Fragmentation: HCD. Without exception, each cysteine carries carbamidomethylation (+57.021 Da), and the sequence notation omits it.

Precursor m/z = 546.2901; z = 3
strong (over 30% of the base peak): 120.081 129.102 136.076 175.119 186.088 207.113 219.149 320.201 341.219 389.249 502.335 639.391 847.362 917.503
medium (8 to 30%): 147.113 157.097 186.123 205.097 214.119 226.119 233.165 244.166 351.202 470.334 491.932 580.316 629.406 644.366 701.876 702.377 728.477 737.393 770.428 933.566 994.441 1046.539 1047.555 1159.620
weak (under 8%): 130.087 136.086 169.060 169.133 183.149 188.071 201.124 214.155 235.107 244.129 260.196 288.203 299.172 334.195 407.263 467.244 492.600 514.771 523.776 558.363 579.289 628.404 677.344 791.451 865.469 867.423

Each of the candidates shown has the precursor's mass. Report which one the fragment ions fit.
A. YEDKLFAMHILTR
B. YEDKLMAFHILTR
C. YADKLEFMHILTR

(C)

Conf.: 0.99
Matched peaks:
120.081	immonium F
136.076	immonium Y
175.119	y1
186.123	y3-H2O++
207.113	a2
235.107	b2
244.129	internal DK
320.201	y5++
389.249	y3
491.932	y12+++
502.335	y4
514.771	y8-H2O++
523.776	y8++
580.316	y9++
639.391	y5
644.366	y10++
701.876	y11++
702.377	y11++ 13C
737.393	y12++
770.428	y6
867.423	b7
917.503	y7
1046.539	y8
1159.620	y9